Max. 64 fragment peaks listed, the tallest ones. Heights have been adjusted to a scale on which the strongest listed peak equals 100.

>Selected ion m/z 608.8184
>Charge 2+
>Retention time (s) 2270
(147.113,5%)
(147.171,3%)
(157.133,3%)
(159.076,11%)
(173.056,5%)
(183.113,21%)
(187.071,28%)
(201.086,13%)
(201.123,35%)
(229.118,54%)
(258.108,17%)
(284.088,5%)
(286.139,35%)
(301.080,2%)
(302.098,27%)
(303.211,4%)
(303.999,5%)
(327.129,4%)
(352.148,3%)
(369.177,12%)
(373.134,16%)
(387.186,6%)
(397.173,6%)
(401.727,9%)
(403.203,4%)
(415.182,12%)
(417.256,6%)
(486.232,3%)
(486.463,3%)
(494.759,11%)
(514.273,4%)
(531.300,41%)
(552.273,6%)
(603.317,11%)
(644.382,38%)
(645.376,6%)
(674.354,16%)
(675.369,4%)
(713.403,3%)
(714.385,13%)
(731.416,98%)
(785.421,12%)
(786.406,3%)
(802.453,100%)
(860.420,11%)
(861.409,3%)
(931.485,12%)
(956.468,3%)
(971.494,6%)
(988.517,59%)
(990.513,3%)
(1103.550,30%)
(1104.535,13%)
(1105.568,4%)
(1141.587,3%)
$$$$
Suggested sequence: LDGEASINNRK
Est. probability: 0.99
Formula: C49H85N17O19; Precursor error: +1.2 ppm; Explained intensity: 84%; From protein: Activator of 90 kDa heat shock protein ATPase homolog 1 (AHSA1, O95433); Observed mass: 1215.622 Da; Stretches of unproven order: none
Annotation:
147.113,y(1) +K
303.211,y(2) +R
417.256,y(3) +N
531.300,y(4) +N
644.382,y(5) +I
731.416,y(6) +S
802.453,y(7) +A
401.727,y(7)++
931.485,y(8) +E
988.517,y(9) +G
494.759,y(9)++
1103.550,y(10) +D
552.273,y(10)++
229.118,b(2) +LD
286.139,b(3) +G
415.182,b(4) +E
514.273,y(4)-NH3
713.403,y(6)-H2O
714.385,y(6)-NH3
785.421,y(7)-NH3
971.494,y(9)-NH3
397.173,b(4)-H2O
201.123,a(2)
387.186,a(4)
159.076,int(AS)
173.056,int(DG)
187.071,int(GE)
201.086,int(EA)
258.108,int(GEA)
284.088,int(DGE-H2O)
302.098,int(DGE)
373.134,int(DGEA)

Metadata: organism=Homo sapiens. Recorded for this sample: material: primary meningeal cells; extract: tryptic digest, total proteome. Protein cleavage by trypsin. Data were collected on Q Exactive HF.